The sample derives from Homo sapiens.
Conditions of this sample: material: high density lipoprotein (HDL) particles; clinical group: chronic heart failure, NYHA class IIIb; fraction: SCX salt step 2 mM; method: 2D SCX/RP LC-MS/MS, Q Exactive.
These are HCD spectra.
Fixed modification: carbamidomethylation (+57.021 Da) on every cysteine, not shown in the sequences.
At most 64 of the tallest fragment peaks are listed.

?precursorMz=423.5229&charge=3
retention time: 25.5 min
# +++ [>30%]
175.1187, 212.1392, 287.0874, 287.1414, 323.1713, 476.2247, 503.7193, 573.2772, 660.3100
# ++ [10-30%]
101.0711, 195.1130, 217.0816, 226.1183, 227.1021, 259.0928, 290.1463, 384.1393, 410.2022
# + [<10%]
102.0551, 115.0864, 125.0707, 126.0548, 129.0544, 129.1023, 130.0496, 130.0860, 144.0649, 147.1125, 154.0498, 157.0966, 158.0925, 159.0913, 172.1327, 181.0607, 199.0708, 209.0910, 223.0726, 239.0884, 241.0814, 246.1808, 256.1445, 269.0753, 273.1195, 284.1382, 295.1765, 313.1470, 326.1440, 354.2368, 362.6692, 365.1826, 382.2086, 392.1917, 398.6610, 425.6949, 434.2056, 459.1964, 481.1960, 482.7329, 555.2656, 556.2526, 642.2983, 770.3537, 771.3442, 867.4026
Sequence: [Acetyl]-DEPPQSPWDR
Certainty: 99%
Mods: acetylation on the N-terminus; Formula: C55H77N15O20; Precursor mass error: -0.0 ppm; Share of listed intensity explained: 69%; Bonds covered: 8 of 9; Observed mass: 1267.547 Da; Order taken from the database: D1-E2
Explained peaks:
- 101.0711: imm. Q
- 102.0551: imm. E
- 130.0496: a1
- 158.0925: y1-NH3
- 159.0913: imm. W
- 175.1187: y1
- 195.1130: int. PP
- 209.0910: int. EP-H2O
- 226.1183: int. PQ
- 227.1021: int. EP
- 256.1445: int. PW-CO
- 259.0928: a2
- 269.0753: b2-H2O
- 273.1195: y2-NH3
- 284.1382: int. PW
- 287.0874: b2
- 287.1414: y4++
- 290.1463: y2
- 323.1713: int. PPQ
- 384.1393: b3
- 410.2022: int. PPQS
- 434.2056: y7-H2O++
- 459.1964: y3-NH3
- 476.2247: y3
- 481.1960: b4
- 482.7329: y8-H2O++
- 555.2656: y4-H2O
- 573.2772: y4
- 642.2983: y5-H2O
- 660.3100: y5
- 770.3537: y6-H2O
- 771.3442: y6-NH3
- 867.4026: y7-H2O